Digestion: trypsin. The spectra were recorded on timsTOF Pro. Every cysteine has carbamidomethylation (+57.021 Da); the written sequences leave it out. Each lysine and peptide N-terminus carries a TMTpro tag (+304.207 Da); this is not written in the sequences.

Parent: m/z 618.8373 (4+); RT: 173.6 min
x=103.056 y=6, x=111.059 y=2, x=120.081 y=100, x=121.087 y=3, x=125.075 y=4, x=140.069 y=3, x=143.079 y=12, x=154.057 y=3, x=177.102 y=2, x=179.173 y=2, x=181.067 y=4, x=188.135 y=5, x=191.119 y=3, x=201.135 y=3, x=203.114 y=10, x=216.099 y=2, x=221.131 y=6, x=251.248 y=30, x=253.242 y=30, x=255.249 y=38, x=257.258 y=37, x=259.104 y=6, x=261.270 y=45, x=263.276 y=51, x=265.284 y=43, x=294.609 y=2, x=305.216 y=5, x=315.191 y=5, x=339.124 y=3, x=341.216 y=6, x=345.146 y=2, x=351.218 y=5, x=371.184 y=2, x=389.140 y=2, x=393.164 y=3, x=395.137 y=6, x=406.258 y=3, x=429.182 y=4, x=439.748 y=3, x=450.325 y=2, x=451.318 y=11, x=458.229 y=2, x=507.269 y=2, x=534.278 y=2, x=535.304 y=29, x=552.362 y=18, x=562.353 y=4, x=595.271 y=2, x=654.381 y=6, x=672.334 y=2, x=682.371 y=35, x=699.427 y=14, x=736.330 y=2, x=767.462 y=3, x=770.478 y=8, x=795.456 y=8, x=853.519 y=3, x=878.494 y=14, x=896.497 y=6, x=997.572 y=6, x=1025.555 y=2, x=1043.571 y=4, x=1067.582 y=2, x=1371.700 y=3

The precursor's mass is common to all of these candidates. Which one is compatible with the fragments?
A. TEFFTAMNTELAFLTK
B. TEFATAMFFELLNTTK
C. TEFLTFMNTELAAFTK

Choice C (TEFLTFMNTELAAFTK). For the b and y ions, the match counts are 5 for A, 6 for B and 10 for C.

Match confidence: high
Marked peaks: F immonium (120.081), b3+ (682.371), b2+ (535.304), y2+ (552.362), b5-H2O+ (878.494), y3+ (699.427), y1+ (451.318), y4+ (770.478), b4+ (795.456), b5+ (896.497), y3-H2O++ (341.216), a3+ (654.381), whole tag (305.216), b6+ (1043.571), b1+ (406.258), b9-H2O+ (1371.700), a4+ (767.462), b6-H2O+ (1025.555)